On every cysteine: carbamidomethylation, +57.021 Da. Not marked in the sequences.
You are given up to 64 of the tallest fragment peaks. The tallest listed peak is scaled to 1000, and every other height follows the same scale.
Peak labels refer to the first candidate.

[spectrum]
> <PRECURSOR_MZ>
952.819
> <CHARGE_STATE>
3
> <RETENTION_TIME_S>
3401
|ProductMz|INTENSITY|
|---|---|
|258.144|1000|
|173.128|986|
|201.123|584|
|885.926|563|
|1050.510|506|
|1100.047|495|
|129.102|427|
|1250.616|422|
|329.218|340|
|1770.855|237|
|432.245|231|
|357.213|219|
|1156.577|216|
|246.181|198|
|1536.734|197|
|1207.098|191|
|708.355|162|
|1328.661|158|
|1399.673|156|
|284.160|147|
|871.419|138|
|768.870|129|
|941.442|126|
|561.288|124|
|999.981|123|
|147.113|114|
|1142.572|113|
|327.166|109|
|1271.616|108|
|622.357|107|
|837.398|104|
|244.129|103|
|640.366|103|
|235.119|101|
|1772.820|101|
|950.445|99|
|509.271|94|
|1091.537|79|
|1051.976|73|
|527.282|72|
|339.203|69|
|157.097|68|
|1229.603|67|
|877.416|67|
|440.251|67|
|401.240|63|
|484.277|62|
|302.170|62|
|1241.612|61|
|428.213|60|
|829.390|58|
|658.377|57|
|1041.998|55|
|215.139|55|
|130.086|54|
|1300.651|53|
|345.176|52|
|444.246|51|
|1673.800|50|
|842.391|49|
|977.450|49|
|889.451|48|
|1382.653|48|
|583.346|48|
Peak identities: y10 = 1142.572 | y11 = 1271.616 | y12 = 1399.673 | y13 = 1536.734 | y13^2+ = 768.870 | y14 = 1673.800 | y14^2+ = 837.398 | y15 = 1770.855 | y15^2+ = 885.926 | y16^2+ = 950.445 | y17^2+ = 999.981 | y18^2+ = 1050.510 | y19^2+ = 1100.047 | y20^2+ = 1156.577 | y21^2+ = 1207.098 | y22^2+ = 1250.616 | y24^2+ = 1328.661 | b2 = 201.123 | b3 = 258.144 | b4 = 357.213 | b5 = 444.246 | b7 = 658.377 | y12-NH3 = 1382.653 | y15-NH3^2+ = 877.416 | y16-H2O^2+ = 941.442 | y18-NH3^2+ = 1041.998 | y19-NH3^2+ = 1091.537 | y22-H2O^2+ = 1241.612 | b4-H2O = 339.203 | b6-H2O = 527.282 | b7-H2O = 640.366 | a2 = 173.128 | int GV-CO = 129.102 | int GV = 157.097
ID: SLGVSTLVTVEPHHQESLDYFGGEVR - 0.90
Modified residues: none; Formula: C126H194N34O42; Precursor neutral mass: 2855.435 Da

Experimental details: Sample details: organism: Metallosphaera javensis and Candidatus Micrarchaeota ARM-1; material: whole cells; treatment: co-culture with symbiont ARM-1. Proteins were proteolysed with trypsin. Instrument = Orbitrap Exploris 480; fragmentation = HCD.